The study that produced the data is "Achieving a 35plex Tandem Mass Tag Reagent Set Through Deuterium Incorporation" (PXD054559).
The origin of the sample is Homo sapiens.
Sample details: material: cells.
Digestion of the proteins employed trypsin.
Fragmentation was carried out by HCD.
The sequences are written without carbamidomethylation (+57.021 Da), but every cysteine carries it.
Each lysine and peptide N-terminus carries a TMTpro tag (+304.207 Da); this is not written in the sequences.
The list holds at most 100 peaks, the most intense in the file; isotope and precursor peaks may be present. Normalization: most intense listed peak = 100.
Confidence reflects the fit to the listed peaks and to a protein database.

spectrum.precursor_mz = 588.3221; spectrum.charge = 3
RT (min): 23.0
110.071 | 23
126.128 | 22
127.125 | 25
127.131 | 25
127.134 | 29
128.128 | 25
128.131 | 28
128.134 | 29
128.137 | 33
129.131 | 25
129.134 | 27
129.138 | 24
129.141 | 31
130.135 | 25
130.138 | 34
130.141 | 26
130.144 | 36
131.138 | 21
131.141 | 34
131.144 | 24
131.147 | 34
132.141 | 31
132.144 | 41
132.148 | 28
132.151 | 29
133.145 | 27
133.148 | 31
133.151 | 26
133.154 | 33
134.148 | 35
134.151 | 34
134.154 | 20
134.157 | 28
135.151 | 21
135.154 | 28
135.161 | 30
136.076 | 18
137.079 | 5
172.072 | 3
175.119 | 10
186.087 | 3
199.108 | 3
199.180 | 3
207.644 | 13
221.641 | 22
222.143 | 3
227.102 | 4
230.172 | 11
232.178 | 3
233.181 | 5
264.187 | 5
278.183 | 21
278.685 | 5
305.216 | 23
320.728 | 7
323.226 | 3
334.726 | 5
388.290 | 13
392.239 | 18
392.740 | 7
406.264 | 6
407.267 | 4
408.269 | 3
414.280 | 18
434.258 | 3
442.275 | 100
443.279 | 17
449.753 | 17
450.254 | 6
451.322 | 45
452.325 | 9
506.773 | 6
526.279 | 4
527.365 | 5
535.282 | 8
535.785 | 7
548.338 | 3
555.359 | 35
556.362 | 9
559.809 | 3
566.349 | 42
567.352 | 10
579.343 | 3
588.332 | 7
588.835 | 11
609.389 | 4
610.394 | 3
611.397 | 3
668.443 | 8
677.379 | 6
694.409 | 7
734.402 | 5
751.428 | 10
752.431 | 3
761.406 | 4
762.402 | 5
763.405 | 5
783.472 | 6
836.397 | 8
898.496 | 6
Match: HLLDDNGQDK (99%)
Elemental formula: C63[13C]14H125N17[15N]4O25
Matched intensity: 90%
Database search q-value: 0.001
Protein: Calpastatin (CAST, P20810)
Species: Homo sapiens
Observed mass: 1761.944 Da
Matched peaks: 451.322 is y1, 566.349 is y2, 694.409 is y3, 751.428 is y4, 442.275 is b1, 221.641 is b1^2, 555.359 is b2, 278.183 is b2^2, 668.443 is b3, 334.726 is b3^2, 783.472 is b4, 392.239 is b4^2, 898.496 is b5, 449.753 is b5^2, 506.773 is b6^2, 535.282 is b7^2, 548.338 is y2-H2O, 677.379 is y3-NH3, 734.402 is y4-NH3, 526.279 is b7-H2O^2, 414.280 is a1, 527.365 is a2, 172.072 is internal NG, 186.087 is internal GQ, 110.071 is imm(H), 305.216 is cleaved tag, 126.128 is reporter ion, 127.125 is reporter ion, 127.131 is reporter ion, 127.134 is reporter ion, 128.128 is reporter ion, 128.131 is reporter ion, 128.134 is reporter ion, 128.137 is reporter ion, 129.131 is reporter ion, 129.134 is reporter ion, 129.138 is reporter ion, 129.141 is reporter ion, 130.135 is reporter ion, 130.138 is reporter ion, 130.141 is reporter ion, 130.144 is reporter ion, 131.138 is reporter ion, 131.141 is reporter ion, 131.144 is reporter ion, 131.147 is reporter ion, 132.141 is reporter ion, 132.144 is reporter ion, 132.148 is reporter ion, 132.151 is reporter ion, 133.145 is reporter ion, 133.148 is reporter ion, 133.151 is reporter ion, 133.154 is reporter ion, 134.148 is reporter ion, 134.151 is reporter ion, 134.154 is reporter ion, 134.157 is reporter ion, 135.151 is reporter ion, 135.154 is reporter ion, 135.161 is reporter ion, 222.143 is b1^2 M+1, 278.685 is b2^2 M+1, 392.740 is b4^2 M+1, 443.279 is b1 M+1, 450.254 is b5^2 M+1, 452.325 is y1 M+1, 535.785 is b7^2 M+1, 556.362 is b2 M+1, 567.352 is y2 M+1, 752.431 is y4 M+1